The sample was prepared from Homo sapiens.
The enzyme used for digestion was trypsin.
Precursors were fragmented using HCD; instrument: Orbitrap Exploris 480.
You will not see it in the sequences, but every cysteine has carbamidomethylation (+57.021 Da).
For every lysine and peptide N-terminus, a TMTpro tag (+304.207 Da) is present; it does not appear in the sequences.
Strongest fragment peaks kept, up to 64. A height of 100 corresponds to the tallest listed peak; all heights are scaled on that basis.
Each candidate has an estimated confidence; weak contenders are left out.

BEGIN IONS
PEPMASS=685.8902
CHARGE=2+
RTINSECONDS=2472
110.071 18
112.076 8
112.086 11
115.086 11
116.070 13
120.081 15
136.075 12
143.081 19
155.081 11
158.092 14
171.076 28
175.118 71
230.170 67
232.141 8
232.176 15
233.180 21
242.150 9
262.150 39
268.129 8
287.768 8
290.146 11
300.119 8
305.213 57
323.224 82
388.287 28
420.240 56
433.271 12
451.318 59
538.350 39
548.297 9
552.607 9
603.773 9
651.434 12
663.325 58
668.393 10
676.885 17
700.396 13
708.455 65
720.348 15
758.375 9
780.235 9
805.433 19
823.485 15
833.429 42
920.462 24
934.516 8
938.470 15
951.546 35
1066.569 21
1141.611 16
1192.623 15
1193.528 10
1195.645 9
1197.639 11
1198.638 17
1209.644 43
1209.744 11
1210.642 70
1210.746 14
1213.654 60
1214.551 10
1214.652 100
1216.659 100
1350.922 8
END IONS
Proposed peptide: DQN[+0.9840]GLSK (0.99)
Formula: C46[13C]14H101N11[15N]4O20; Calculated monoisotopic mass: 1369.7698 Da; Error: -2.9 ppm; Bond coverage: 6 of 6; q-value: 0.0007; Protein: Heterogeneous nuclear ribonucleoprotein A0 (HNRNPA0, Q13151); Location: 205-211; Taxon: Homo sapiens; Order not fixed by the main ion series: none
Annotated peaks: 451.318 (y1+), 538.350 (y2+), 651.434 (y3+), 708.455 (y4+), 823.485 (y5+), 951.546 (y6+), 420.240 (b1+), 548.297 (b2+), 663.325 (b3+), 720.348 (b4+), 833.429 (b5+), 920.462 (b6+), 934.516 (y6-NH3+), 805.433 (a5+), 676.885 (prec-H2O++), 305.213 (whole tag)